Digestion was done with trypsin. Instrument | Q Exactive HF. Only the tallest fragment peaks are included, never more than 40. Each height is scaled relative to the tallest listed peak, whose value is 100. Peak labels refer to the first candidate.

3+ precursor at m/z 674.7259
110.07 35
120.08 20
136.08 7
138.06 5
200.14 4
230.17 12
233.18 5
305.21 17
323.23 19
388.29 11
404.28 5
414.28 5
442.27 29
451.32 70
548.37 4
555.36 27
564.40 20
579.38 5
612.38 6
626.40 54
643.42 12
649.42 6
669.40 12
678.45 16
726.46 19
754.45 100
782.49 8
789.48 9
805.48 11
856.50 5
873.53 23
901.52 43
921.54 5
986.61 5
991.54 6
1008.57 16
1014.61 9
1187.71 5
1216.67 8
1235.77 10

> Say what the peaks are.
451.32: y1
564.40: y2
678.45: y3
921.54: y5
1008.57: y6
442.27: b1
555.36: b2
626.40: b3
754.45: b4
901.52: b5
1014.61: b6
1216.67: b8
789.48: y4-NH3
991.54: y6-NH3
414.28: a1
726.46: a4
873.53: a5
986.61: a6
110.07: immonium H
120.08: immonium F
305.21: whole tag

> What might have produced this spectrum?
[TMTpro]-HLAQFISDQNIK[TMTpro] (near certain)